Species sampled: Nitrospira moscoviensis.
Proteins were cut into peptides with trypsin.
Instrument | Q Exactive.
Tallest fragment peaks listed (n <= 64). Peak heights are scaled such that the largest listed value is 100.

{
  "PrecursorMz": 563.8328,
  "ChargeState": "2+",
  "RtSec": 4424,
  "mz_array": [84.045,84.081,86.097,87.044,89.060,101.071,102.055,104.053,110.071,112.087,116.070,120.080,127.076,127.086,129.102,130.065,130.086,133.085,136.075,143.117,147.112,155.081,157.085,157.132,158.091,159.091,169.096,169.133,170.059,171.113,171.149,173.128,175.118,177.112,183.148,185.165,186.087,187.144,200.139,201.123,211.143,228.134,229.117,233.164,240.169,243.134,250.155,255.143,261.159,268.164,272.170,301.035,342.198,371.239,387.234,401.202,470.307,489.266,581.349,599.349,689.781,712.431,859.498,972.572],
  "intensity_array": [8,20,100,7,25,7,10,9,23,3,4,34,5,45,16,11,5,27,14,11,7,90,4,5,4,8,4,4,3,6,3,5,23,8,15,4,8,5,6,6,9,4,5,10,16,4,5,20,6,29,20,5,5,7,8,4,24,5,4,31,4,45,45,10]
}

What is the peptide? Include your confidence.
GPLFLEVVPR (confidence 99%)

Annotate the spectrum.
175.118: y1 | 272.170: y2 | 371.239: y3 | 470.307: y4 | 599.349: y5 | 712.431: y6 | 859.498: y7 | 155.081: b2 | 268.164: b3 | 158.091: y1-NH3 | 255.143: y2-NH3 | 250.155: b3-H2O | 127.086: a2 | 240.169: a3 | 183.148: int(PL-CO) | 201.123: int(EV-CO) | 211.143: int(PL) | 229.117: int(EV) | 233.164: int(LF-CO) | 243.134: int(LE) | 261.159: int(LF) | 342.198: int(LEV) | 489.266: int(FLEV) | 84.045: Imm-E-H2O | 86.097: Imm-L/I | 102.055: Imm-E | 112.087: Imm-R-NH3 | 120.080: Imm-F

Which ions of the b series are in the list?
b2 and b3.

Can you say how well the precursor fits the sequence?
Theoretical m/z = 563.8346, thus error = -3.2 ppm.

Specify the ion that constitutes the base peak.
The ion observed at m/z 86.097 is Imm-L/I. It represents the immonium ion of leucine or isoleucine.

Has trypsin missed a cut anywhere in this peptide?
Missed sites: 0.